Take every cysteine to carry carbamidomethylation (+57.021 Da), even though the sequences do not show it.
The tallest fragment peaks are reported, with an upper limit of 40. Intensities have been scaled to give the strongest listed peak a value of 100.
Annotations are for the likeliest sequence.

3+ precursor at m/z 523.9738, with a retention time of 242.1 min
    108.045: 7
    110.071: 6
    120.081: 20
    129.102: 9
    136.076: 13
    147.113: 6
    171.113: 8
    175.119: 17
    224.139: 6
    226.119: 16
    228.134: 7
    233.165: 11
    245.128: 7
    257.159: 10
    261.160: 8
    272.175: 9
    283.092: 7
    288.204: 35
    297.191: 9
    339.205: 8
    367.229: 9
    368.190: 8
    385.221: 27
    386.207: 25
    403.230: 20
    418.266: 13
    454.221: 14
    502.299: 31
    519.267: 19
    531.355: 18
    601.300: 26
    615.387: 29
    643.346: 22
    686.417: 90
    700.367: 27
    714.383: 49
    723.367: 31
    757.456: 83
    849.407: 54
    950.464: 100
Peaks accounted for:
120.081 imm. F
129.102 y1-H2O
147.113 y1
171.113 int AV
226.119 int PGA
228.134 int VQ
233.165 a2
257.159 y2-H2O
261.160 b2
385.221 y3-H2O
386.207 y3-NH3
403.230 y3
502.299 y4
615.387 y5
643.346 b6
686.417 y6
714.383 b7
757.456 y7
Ranked matches:
1. IFIDPGAVAALVQQK, 99%
Elemental formula: C73H120N18O20
Mass error: +4.4 ppm
Share of listed intensity explained: 52%
Bond coverage: 9 of 14
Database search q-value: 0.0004

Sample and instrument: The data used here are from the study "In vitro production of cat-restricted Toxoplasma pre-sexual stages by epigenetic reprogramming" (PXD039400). Species listed for the study: Homo sapiens and Toxoplasma gondii RH. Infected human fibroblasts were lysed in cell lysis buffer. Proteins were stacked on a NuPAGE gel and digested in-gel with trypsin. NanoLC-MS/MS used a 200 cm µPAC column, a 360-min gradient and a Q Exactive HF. Conditions of this sample: strain: RH AP2XII-1 mAID / AP2XI-2 mAID; material: infected human foreskin fibroblast cells; genotype: AP2XII-1 and AP2XI-2 conditional double knockdown (auxin-inducible degron); treatment: indole-3-acetic acid (AP2 depletion); time: 48 h; medium: DMEM with 10% fetal bovine serum. Proteolysis was carried out with trypsin. Data acquired on Q Exactive HF.